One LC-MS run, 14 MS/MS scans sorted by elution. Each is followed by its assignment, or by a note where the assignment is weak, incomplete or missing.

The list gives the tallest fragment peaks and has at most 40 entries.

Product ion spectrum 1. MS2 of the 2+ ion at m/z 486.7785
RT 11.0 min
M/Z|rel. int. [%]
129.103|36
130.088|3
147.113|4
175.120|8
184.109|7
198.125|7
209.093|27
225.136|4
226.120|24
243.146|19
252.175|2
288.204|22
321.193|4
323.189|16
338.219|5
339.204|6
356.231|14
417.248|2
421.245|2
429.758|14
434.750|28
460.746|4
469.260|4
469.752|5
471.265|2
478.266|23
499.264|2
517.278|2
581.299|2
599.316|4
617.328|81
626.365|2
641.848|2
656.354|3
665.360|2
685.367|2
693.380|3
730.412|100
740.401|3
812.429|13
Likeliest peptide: NKIEAEIR (high, 95%)
Mods: none
Precursor error: +2.5 ppm
Bonds covered: 6 of 7
Order not shown by the fragments: E4-A5
What each peak is: 175.120 y1; 225.136 b2-H2O; 226.120 b2-NH3; 243.146 b2; 288.204 y2; 338.219 b3-H2O; 339.204 b3-NH3; 356.231 b3; 417.248 y3; 421.245 y7-NH3²⁺; 429.758 y7²⁺; 478.266 precursor-NH3²⁺; 599.316 y5-H2O; 617.328 y5; 730.412 y6

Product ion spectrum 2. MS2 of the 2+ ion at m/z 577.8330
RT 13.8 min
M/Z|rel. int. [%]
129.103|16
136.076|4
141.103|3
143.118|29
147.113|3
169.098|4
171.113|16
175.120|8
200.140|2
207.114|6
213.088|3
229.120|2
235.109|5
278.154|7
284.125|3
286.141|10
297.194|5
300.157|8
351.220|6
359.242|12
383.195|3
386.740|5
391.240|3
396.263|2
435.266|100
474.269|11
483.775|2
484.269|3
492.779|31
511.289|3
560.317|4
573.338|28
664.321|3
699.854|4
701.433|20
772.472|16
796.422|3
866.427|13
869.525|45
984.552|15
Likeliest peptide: no peptide assigned

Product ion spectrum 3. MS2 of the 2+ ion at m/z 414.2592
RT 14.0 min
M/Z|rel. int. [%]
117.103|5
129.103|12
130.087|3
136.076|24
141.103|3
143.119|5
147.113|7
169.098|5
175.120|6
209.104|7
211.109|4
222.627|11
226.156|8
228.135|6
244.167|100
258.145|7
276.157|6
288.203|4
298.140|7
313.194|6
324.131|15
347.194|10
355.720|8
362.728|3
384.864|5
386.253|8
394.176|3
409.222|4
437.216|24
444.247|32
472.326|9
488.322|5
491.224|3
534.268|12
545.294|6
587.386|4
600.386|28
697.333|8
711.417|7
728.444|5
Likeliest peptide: VQQALLR (high, 90%)
Mods: none
Precursor error: +1.6 ppm
Bonds covered: 5 of 6
Order not shown by the fragments: A4-L5
What each peak is: 175.120 y1; 211.109 b2-NH3; 228.135 b2; 288.203 y2; 409.222 b4-H2O; 472.326 y4; 600.386 y5; 711.417 y6-NH3; 728.444 y6
Probable second peptide in the scan: AHDLPYTPAEK (3+), giving 147.113 y1; 209.104 b2; 276.157 y2; 324.131 b3; 347.194 y3; 437.216 b4; 444.247 y4; 534.268 b5; 545.294 y5; 697.333 b6

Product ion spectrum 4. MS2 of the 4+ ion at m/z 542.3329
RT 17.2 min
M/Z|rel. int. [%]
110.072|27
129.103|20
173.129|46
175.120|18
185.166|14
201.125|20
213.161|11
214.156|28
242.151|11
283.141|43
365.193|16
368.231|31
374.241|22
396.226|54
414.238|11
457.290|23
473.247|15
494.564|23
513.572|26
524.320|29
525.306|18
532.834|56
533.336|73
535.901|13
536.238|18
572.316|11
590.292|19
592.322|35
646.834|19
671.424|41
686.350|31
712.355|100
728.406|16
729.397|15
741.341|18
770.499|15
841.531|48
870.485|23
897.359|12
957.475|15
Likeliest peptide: no peptide assigned

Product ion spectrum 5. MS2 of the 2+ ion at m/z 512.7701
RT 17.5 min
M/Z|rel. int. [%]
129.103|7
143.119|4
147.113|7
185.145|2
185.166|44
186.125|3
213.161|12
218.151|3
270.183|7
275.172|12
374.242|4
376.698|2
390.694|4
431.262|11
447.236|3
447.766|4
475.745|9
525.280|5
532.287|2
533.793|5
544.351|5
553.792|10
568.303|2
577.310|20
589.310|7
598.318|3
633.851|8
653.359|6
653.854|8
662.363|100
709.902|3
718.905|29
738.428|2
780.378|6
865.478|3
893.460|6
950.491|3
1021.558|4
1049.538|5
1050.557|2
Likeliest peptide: unidentified
Several fragments fit a peptide of similar m/z: VLGLSGDRGHLGVGAK (3+), giving 147.113 y1; 213.161 b2; 218.151 y2; 270.183 b3; 275.172 y3; 374.242 y4; 431.262 y5; 738.428 y8

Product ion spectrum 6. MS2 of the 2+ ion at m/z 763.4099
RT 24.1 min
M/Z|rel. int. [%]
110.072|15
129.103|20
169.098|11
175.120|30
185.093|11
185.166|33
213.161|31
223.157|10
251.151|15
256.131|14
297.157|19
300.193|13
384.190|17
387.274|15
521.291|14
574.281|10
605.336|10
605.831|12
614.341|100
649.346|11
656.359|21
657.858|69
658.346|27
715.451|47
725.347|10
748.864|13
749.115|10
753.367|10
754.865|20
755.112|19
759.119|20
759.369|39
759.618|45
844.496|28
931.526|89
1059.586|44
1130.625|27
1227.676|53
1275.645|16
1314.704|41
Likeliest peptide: unidentified

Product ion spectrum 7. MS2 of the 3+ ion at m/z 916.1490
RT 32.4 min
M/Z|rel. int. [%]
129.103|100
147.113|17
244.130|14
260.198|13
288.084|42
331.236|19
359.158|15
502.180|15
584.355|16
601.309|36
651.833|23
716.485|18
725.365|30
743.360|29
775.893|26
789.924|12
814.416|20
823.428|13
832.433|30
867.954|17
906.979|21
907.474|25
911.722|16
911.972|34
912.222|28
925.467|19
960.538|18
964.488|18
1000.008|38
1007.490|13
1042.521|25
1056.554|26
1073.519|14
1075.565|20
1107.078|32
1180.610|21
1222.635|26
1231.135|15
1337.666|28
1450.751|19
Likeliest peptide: DK[Acetyl]TFTIADYAKLDFDEDSGKIALK (high, 90%)
Mods: acetylation on K2
Precursor error: +18.3 ppm
Bonds covered: 16 of 23
Order not shown by the fragments: D1-K2, Y9-A10, E16-I21
What each peak is: 129.103 y1-H2O; 147.113 y1; 260.198 y2; 331.236 y3; 789.924 y14²⁺; 906.979 y16²⁺; 907.474 y16²⁺+i; 960.538 y9; 964.488 y17²⁺; 1000.008 y18²⁺; 1056.554 y19²⁺; 1075.565 y10; 1107.078 y20²⁺; 1180.610 y21²⁺; 1222.635 y11; 1231.135 y22²⁺; 1337.666 y12; 1450.751 y13

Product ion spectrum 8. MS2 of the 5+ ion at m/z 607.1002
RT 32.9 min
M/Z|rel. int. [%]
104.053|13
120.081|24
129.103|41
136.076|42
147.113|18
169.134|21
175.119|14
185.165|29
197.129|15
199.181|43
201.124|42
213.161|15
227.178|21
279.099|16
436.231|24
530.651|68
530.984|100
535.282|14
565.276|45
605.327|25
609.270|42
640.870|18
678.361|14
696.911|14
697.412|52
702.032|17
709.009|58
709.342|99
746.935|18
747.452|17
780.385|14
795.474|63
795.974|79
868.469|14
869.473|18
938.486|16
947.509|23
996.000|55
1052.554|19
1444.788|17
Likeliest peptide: RWVEEMSHYKGYMDKATLGALENFR (low, 60%)
What each peak is: 104.053 imm. M; 120.081 imm. F; 136.076 imm. Y; 175.119 y1; 436.231 y3; 565.276 y4; 678.361 y5

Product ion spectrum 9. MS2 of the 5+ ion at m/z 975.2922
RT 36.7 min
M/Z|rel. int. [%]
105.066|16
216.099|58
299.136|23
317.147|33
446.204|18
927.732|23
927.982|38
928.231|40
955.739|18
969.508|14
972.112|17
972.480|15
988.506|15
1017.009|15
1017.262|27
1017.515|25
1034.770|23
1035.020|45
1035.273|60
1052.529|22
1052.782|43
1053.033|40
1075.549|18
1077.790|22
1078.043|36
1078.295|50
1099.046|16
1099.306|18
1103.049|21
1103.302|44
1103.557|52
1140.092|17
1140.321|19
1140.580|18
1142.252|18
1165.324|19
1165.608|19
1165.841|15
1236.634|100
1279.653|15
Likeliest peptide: unidentified

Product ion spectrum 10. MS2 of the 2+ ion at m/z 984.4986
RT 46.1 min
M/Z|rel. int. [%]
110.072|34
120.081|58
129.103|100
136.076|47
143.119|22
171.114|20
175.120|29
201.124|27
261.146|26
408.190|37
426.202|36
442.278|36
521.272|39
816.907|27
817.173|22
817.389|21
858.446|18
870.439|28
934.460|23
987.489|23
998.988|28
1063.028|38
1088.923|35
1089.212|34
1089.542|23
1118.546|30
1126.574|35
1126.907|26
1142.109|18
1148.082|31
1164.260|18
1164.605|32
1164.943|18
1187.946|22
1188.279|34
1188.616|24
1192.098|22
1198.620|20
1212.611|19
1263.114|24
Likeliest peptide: no confident match

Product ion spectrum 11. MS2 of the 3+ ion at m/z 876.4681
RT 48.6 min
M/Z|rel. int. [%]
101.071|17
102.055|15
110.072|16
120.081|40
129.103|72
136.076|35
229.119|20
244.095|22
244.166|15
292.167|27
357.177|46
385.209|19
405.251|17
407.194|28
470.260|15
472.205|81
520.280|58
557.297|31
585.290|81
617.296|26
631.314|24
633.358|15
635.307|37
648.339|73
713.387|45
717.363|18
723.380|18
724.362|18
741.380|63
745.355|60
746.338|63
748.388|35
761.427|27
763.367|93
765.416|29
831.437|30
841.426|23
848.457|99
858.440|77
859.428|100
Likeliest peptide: unknown

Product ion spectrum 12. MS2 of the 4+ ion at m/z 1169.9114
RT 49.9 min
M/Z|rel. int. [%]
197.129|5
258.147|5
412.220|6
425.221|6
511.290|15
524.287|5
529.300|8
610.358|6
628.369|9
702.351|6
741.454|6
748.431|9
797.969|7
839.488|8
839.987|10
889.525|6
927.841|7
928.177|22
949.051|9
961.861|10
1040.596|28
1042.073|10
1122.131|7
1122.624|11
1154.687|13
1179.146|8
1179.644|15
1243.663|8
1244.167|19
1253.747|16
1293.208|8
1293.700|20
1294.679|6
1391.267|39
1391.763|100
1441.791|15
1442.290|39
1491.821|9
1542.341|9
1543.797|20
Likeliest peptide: no confident match

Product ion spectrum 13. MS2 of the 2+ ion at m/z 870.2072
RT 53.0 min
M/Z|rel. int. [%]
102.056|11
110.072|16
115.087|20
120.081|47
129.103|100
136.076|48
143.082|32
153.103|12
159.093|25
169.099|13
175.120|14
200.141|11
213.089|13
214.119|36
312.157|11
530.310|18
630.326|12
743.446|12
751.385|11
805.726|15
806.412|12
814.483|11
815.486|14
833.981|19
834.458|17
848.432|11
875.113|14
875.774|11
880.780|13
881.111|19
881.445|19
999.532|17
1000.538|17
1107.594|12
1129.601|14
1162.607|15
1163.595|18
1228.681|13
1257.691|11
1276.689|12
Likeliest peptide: unknown

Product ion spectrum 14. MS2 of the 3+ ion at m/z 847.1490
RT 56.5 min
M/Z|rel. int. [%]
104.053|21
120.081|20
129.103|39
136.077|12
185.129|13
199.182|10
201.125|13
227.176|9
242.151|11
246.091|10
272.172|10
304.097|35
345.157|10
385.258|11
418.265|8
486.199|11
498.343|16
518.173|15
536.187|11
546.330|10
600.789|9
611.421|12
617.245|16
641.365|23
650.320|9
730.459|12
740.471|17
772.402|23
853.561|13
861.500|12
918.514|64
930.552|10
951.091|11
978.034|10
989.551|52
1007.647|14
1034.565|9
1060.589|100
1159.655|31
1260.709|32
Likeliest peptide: no reliable match
Several fragments fit a peptide of similar m/z: NMVQAQKLWDALQAEGMKLDYVIEILLPR (4+), giving 246.091 b2; 272.172 y2; 345.157 b3; 385.258 y3; 498.343 y4; 611.421 y5; 740.471 y6

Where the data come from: The study's record names Nitratidesulfovibrio vulgaris str. Hildenborough and Methanococcus maripaludis S2. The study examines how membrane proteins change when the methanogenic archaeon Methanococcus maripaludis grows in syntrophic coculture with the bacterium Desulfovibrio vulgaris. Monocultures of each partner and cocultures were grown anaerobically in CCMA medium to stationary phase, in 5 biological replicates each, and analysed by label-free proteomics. Proteins were subjected to digestion with trypsin. Peptides were fragmented with HCD and the spectra were recorded on Orbitrap Exploris 480.